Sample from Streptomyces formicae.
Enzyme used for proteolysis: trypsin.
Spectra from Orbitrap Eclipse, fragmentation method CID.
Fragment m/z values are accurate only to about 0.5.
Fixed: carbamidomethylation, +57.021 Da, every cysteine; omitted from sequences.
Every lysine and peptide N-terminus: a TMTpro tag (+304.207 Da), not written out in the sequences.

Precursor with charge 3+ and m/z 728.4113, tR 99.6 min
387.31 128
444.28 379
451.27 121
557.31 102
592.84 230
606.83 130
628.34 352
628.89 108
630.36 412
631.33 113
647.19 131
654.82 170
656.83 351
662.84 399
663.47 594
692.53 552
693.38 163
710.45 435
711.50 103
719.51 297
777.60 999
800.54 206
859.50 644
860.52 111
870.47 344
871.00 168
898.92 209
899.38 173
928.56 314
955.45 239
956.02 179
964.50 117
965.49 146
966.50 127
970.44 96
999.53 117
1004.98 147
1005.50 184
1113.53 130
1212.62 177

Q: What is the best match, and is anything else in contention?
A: DATAPVPDLAGAAVWGLVR (confidence 99%)

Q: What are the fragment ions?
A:
| m/z | ion |
|---|---|
| 387.31 | y3 |
| 444.28 | y4 |
| 630.36 | y5 |
| 800.54 | y7 |
| 928.56 | y9 |
| 999.53 | y10 |
| 557.31 | y11 2+ |
| 662.84 | y13 2+ |
| 859.50 | b6 |
| 592.84 | b9 2+ |
| 628.34 | b10 2+ |
| 656.83 | b11 2+ |
| 692.53 | b12 2+ |
| 777.60 | b14 2+ |
| 870.47 | b15 2+ |
| 898.92 | b16 2+ |
| 955.45 | b17 2+ |
| 1005.50 | b18 2+ |
| 631.33 | y5 13C |
| 860.52 | b6 13C |